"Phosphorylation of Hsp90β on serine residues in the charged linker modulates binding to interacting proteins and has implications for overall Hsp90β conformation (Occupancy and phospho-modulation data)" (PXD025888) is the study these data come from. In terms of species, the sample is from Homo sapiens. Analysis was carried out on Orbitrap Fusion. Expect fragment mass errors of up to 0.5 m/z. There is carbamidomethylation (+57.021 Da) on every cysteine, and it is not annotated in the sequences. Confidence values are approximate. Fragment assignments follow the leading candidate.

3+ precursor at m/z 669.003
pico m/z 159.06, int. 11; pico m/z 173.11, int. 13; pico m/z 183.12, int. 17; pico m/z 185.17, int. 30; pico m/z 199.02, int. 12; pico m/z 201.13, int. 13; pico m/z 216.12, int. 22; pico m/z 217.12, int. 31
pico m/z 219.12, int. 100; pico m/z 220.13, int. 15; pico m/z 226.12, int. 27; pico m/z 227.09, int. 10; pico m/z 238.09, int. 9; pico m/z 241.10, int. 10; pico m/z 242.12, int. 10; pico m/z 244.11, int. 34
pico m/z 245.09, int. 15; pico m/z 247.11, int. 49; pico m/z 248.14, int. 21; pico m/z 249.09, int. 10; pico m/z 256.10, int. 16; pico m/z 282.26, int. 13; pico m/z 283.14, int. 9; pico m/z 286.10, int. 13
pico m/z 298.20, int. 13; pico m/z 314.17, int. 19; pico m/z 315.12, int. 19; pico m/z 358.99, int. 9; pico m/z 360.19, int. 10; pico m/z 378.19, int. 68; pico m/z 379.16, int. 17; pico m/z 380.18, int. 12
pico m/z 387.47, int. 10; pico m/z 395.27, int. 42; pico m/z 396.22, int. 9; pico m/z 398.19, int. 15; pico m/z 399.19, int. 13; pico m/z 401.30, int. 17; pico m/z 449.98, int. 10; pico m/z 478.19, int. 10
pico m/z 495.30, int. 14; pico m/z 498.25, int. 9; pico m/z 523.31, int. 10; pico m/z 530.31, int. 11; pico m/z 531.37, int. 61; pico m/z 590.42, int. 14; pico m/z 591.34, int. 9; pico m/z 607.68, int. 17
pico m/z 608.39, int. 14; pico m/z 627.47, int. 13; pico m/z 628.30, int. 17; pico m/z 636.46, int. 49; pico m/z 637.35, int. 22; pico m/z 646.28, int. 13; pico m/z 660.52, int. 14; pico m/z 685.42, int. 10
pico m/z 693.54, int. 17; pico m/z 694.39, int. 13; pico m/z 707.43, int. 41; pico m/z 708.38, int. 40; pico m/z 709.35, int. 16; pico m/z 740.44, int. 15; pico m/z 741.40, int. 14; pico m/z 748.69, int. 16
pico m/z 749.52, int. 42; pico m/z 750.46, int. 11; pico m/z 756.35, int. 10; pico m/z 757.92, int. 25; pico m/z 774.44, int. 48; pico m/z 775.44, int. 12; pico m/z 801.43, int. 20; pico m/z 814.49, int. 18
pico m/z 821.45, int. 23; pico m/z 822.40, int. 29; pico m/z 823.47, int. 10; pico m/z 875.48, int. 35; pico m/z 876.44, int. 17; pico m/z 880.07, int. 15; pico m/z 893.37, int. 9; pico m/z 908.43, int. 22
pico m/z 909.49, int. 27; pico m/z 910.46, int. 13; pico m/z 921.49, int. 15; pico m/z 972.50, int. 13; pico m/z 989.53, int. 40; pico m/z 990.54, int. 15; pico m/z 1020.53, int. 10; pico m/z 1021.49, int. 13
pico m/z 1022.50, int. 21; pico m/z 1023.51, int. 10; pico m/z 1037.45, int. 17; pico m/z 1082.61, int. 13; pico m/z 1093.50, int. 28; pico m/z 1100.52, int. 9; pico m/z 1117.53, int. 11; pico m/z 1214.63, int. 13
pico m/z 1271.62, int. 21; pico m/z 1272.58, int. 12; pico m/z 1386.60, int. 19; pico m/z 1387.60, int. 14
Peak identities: 185.17 = y1; 298.20 = y2; 395.27 = y3; 531.37 = y4; 646.28 = y5; 774.44 = y7; 875.48 = y8; 989.53 = y9; 495.30 = y9++; 1117.53 = y10; 1214.63 = y11; 1271.62 = y12; 636.46 = y12++; 1386.60 = y13; 757.92 = y14++; 814.49 = y15++; 880.07 = y16++; 247.11 = b2; 378.19 = b3; 219.12 = a2; 379.16 = b3 13C; 396.22 = y3 13C; 775.44 = y7 13C; 876.44 = y8 13C; 990.54 = y9 13C; 1272.58 = y12 13C; 1387.60 = y13 13C
Proposed peptide: M[Oxidation]VMIQDGPQNTGADK[Label:13C(6)15N(2)]PLR[Label:13C(6)15N(4)] 98%
Protein match: Far upstream element-binding protein 1 (FUBP1, Q96AE4)
Organism: Homo sapiens
Measured neutral mass: 2003.987 Da
Order not fixed by the main ion series: M1-V2, G12-A13